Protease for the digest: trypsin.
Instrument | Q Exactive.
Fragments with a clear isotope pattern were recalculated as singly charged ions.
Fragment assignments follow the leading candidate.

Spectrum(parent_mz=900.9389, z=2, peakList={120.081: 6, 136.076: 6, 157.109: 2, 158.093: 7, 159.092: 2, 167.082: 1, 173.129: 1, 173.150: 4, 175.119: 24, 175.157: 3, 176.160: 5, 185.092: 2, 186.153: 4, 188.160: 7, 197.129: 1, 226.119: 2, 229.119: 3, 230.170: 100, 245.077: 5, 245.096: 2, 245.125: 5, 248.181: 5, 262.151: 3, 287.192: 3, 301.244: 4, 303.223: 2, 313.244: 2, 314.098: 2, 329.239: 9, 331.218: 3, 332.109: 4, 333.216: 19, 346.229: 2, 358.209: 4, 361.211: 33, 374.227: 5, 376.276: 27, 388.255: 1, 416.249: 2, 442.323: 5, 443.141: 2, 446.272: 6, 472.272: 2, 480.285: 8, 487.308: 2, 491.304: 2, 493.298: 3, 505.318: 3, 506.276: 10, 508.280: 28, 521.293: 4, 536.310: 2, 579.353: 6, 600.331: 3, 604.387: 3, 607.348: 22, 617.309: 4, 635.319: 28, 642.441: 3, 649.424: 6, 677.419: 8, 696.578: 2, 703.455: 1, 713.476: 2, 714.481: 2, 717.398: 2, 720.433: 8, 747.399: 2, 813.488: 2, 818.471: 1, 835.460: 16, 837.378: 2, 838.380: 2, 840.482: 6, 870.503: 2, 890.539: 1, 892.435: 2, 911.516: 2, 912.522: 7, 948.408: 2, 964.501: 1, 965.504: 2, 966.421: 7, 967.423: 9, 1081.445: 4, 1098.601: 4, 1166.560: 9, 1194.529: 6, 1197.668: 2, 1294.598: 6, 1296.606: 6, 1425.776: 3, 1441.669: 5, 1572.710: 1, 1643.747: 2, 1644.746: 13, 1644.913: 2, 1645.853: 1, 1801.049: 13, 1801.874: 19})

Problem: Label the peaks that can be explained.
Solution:
175.119	y1 +R
262.151	y2 +S
506.276	y4 +ML
635.319	y5 +E
837.378	y7 +SD
966.421	y8 +E
1081.445	y9 +D
1194.529	y10 +L
361.211	b1 +[+229.1629]-M
508.280	b2 +F
607.348	b3 +V
720.433	b4 +L
835.460	b5 +D
964.501	b6 +E
1166.560	b8 +SD
157.109	y1-H2O
158.093	y1-NH3
245.125	y2-NH3
358.209	y3-NH3
617.309	y5-H2O
948.408	y8-H2O
333.216	a1
480.285	a2
579.353	a3
892.435	p-NH3²⁺
229.119	int. LD
245.077	int. DE
314.098	int. DES-H2O
332.109	int. DES
120.081	imm F
230.170	tag ion

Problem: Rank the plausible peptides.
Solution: [+229.1629]-MFVLDESDEMLSR (prob. 0.99)

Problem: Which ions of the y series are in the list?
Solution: y1, y2, y4, y5, y7, y8, y9 and y10.

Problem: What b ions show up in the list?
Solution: b1, b2, b3, b4, b5, b6 and b8.

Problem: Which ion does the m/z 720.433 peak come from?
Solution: m/z 720.433 = b4; the first 4 residues (MFVL), charge 1+.